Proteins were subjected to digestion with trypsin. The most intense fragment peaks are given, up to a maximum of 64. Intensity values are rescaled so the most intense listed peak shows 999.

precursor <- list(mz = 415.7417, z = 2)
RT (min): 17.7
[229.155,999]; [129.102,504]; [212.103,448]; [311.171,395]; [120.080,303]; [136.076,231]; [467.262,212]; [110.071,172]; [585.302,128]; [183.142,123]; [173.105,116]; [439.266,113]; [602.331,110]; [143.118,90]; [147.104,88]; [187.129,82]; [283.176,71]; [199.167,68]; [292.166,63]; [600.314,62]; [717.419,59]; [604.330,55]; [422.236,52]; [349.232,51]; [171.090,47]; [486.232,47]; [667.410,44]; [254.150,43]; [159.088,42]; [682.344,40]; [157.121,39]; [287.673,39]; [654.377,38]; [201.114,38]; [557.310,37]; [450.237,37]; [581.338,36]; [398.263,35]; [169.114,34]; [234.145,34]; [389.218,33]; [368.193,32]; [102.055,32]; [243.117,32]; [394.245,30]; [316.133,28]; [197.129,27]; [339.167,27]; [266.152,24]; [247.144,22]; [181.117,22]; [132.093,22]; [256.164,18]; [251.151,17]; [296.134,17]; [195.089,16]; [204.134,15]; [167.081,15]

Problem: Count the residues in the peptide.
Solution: Number of residues: 7.

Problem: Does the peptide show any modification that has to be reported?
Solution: Negative.

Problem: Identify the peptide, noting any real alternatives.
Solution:
#1 YKPNVPI, 0.85
#2 anything else, 0.15

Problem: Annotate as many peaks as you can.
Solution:
136.076,immonium Y
229.155,y2
292.166,b2
311.171,int. PNV
389.218,b3
439.266,int. KPNV
486.232,b4-NH3
585.302,b5-NH3
602.331,b5
667.410,y6

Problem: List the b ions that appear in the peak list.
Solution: b2, b3 and b5.